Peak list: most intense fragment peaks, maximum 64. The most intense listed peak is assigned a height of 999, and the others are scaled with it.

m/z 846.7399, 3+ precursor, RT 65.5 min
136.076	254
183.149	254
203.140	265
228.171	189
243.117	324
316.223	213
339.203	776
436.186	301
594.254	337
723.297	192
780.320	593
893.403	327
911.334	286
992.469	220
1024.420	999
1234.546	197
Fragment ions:
  436.186 y3+ +C(cam)EK
  594.254 y5+ +GT
  723.297 y6+ +E
  780.320 y7+ +G
  893.403 y8+ +L
  992.469 y9+ +V
  911.334 b8+
  1024.420 b9+ +L
  1234.546 b11+ +PL
  339.203 internal PLQ
  136.076 imm Y
Top candidate: C(pyrocam)YPHPGSELPLQALVLGEGTC(cam)EK - doubtful
Neutral mass: 2537.198 Da

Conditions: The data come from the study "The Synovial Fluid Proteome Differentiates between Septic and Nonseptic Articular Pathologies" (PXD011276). The material is from Equus caballus. Sample conditions: material: synovial fluid; health: osteochondrosis; extract: ProteoMiner low-abundance protein enrichment, on-bead tryptic digest. For digestion, trypsin was used. The spectra were recorded on Q Exactive.